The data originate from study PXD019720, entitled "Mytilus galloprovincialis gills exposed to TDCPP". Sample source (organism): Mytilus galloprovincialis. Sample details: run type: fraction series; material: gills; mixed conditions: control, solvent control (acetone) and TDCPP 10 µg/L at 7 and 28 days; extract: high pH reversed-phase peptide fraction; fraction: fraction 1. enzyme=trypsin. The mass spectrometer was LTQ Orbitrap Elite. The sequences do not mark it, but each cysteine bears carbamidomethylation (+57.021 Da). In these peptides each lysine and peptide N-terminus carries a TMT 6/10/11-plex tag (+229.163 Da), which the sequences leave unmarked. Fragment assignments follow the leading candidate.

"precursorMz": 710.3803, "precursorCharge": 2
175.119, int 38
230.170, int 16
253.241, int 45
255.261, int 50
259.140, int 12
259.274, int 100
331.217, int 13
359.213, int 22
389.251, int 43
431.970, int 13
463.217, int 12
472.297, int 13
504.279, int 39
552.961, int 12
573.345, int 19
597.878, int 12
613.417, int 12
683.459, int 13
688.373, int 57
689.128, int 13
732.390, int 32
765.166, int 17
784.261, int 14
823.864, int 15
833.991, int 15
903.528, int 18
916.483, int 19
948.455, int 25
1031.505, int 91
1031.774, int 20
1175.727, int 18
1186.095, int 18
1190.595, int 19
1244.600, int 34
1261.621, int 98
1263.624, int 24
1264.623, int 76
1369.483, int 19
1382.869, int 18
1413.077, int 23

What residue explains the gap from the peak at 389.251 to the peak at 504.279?
The two peaks differ by 115.028; this matches aspartate (D), residue mass 115.027.

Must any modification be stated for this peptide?
None.

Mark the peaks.
175.12: y1, 389.25: y3, 504.28: y4, 732.39: y6, 948.46: y8, 359.21: b1, 472.30: b2, 573.35: b3, 688.37: b4, 916.48: b6, 1031.51: b7, 259.14: y2-NH3, 331.22: a1, 230.17: whole tag

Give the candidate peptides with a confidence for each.
  ELTDIDDITR, probability 99%

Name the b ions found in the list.
b1, b2, b3, b4, b6 and b7.

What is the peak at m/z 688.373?
m/z 688.373 = b4; the first 4 residues (ELTD), charge 1+.